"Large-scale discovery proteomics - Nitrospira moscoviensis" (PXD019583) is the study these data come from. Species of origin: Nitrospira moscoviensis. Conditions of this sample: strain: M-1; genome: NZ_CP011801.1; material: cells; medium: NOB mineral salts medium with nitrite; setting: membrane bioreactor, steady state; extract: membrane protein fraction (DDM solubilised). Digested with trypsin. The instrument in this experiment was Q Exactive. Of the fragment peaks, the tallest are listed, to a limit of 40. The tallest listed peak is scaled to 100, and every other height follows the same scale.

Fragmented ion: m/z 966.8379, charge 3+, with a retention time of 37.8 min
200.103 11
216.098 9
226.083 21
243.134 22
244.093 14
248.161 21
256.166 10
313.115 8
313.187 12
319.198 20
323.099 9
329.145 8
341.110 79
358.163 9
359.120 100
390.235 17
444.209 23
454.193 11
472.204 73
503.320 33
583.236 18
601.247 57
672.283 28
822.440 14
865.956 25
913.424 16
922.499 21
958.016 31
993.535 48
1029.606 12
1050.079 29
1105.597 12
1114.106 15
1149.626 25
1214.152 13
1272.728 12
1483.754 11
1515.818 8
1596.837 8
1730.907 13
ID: [Formyl]-NTDLEAQLAALSGAAGDKDRLAADLAATK (confidence 90%)
Modifications: formylation on the N-terminus | Molecular formula: C121H204N36O46 | Monoisotopic mass: 2897.4730 Da | Mass error: +6.5 ppm | Share of listed intensity explained: 96% | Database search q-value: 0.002 | Taxon: Nitrospira moscoviensis
Interpreted peaks: 359.120 = b(3), 341.110 = b(3)-H2O, 472.204 = b(4), 601.247 = b(5), 993.535 = y(21)^2, 503.320 = y(5), 958.016 = y(20)^2, 1050.079 = y(22)^2, 672.283 = b(6), 865.956 = y(18)^2, 1149.626 = y(24)^2, 444.209 = a(4), 243.134 = LE internal, 922.499 = y(19)^2, 226.083 = b(2)-H2O, 248.161 = y(2), 319.198 = y(3), 583.236 = b(5)-H2O, 390.235 = y(4), 913.424 = b(8), 1114.106 = y(23)^2, 822.440 = y(17)^2, 244.093 = b(2), 1214.152 = y(25)^2, 1730.907 = y(18), 1105.597 = y(23)-NH3^2, 1029.606 = y(10), 313.187 = AQL internal, 1272.728 = y(12), 200.103 = AQ internal, 454.193 = b(4)-H2O, 256.166 = LAA internal, 216.098 = a(2), 358.163 = DLE internal, 1515.818 = y(15), 329.145 = EAQ internal